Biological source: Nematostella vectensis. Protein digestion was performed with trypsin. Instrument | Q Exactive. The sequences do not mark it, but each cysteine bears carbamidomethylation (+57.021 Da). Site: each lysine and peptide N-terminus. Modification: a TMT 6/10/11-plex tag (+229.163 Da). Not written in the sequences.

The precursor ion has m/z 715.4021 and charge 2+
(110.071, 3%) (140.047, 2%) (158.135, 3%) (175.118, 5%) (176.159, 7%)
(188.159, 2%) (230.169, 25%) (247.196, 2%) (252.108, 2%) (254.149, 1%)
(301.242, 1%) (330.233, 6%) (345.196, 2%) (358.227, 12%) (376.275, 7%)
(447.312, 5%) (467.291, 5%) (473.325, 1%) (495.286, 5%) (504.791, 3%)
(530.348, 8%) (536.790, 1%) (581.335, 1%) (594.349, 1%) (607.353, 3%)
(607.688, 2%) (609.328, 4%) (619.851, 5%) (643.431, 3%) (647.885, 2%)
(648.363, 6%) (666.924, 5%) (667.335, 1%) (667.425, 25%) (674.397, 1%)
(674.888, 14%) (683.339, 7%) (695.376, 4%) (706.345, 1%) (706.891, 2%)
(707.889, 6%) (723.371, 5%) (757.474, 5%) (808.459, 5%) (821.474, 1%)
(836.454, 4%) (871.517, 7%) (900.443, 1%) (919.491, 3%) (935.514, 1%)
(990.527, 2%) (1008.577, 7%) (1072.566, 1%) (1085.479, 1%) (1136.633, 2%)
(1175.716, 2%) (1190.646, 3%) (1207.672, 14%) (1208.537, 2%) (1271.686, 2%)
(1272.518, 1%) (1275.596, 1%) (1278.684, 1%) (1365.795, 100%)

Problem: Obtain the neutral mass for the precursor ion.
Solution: Using (m/z − 1.00728) × 2, the mass is 1428.790 Da.

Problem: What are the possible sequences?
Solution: {"QHNNLM[+15.9949]AK": "99%"}

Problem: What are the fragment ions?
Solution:
110.071: imm(H)
230.169: whole tag
330.233: a1
358.227: b1
376.275: y1
447.312: y2
467.291: a2
495.286: b2
504.791: y7-CH4SO++
530.348: y3-CH4SO
536.790: y7++
581.335: a3
594.349: y3
609.328: b3
643.431: y4-CH4SO
695.376: a4
706.345: b4-NH3
706.891: parent-NH3++
723.371: b4
757.474: y5-CH4SO
808.459: a5
821.474: y5
836.454: b5
871.517: y6-CH4SO
919.491: b6-CH4SO
935.514: y6
990.527: b7-CH4SO
1008.577: y7-CH4SO
1072.566: y7

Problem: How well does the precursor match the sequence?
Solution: The computed m/z is 715.4029; the error is therefore -1.2 ppm.

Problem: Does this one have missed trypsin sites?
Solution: The peptide contains none.